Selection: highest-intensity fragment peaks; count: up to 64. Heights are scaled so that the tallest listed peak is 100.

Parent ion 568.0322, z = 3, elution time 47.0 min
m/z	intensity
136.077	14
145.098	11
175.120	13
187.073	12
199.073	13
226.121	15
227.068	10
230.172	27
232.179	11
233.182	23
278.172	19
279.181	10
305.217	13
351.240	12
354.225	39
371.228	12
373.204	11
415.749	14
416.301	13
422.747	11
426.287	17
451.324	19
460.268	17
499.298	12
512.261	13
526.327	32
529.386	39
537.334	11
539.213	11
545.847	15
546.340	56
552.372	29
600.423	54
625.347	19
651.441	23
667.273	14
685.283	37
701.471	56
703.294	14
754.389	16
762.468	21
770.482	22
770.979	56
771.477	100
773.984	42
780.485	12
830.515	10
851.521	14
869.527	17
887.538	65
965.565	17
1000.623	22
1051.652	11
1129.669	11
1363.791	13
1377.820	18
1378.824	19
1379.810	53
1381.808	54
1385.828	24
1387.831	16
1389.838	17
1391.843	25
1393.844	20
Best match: [+304.2071]-K[+304.2071]NAEVTK[+304.2071]
Est. probability: 0.90
Elemental formula: C57[13C]21H135N13[15N]6O21
Monoisotopic mass: 1701.0607 Da
Mass error: +8.3 ppm
Explained intensity: 14%
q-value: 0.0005
Source protein: Huntingtin-interacting protein 1 (Hip1, Q8VD75)
Organism: Mus musculus
Order not shown by the fragments: none
Fragment ions: b(4)²⁺ (526.327), y(2) (552.372), y(3) (651.441), y(4)-H2O (762.468), y(1) (451.324), b(2)²⁺ (426.287), y(6) (965.565), y(5) (851.521), intact tag (305.217), y(4) (780.485), b(4) (1051.652)

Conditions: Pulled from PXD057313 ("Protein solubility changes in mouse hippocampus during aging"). The analysed material came from Mus musculus. Recorded for this sample: run type: fraction series; material: hippocampus; fraction: 9. Digestion was done with trypsin. MS/MS on Orbitrap Exploris 480, fragmentation by HCD.